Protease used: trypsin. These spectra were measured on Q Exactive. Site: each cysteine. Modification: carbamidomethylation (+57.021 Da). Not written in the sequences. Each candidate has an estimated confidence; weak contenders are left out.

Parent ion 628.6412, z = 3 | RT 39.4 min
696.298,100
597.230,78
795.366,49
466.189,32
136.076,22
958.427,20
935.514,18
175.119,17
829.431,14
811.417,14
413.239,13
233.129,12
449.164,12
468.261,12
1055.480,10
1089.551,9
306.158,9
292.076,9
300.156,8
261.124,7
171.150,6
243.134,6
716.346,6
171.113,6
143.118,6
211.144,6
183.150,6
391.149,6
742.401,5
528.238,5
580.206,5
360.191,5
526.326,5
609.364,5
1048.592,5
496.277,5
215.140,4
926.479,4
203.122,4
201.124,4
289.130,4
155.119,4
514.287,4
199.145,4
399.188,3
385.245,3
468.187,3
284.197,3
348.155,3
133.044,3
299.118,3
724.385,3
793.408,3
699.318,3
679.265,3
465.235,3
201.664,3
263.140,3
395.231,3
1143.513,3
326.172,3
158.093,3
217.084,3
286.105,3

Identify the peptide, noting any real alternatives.
#1 IGIELTDSPYVVMCMR | 0.99

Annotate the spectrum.
175.119 y1 +R, 306.158 y2 +M, 466.189 y3 +C, 597.230 y4 +M, 299.118 y4^2, 696.298 y5 +V, 795.366 y6 +V, 958.427 y7 +Y, 1055.480 y8 +P, 528.238 y8^2, 171.113 b2 +IG, 284.197 b3 +I, 413.239 b4 +E, 526.326 b5 +L, 742.401 b7 +TD, 829.431 b8 +S, 926.479 b9 +P, 1089.551 b10 +Y, 158.093 y1-NH3, 289.130 y2-NH3, 449.164 y3-NH3, 580.206 y4-NH3, 679.265 y5-NH3, 395.231 b4-H2O, 609.364 b6-H2O, 724.385 b7-H2O, 811.417 b8-H2O, 143.118 a2, 385.245 a4, 171.150 internal VV-CO, 199.145 internal VV, 215.140 internal LT, 233.129 internal PY-CO, 243.134 internal IE, 261.124 internal PY, 263.140 internal YV, 292.076 internal MC, 300.156 internal GIE, 348.155 internal SPY, 360.191 internal PYV, 391.149 internal VMC, 133.044 imm C(cam), 136.076 imm Y

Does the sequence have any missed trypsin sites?
None were missed.

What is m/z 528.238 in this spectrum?
Ion: y8^2. m/z: 528.238. Corresponds to the last 8 residues (PYVVMCMR), charge 2+.

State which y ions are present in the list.
y1, y2, y3, y4, y5, y6, y7 and y8.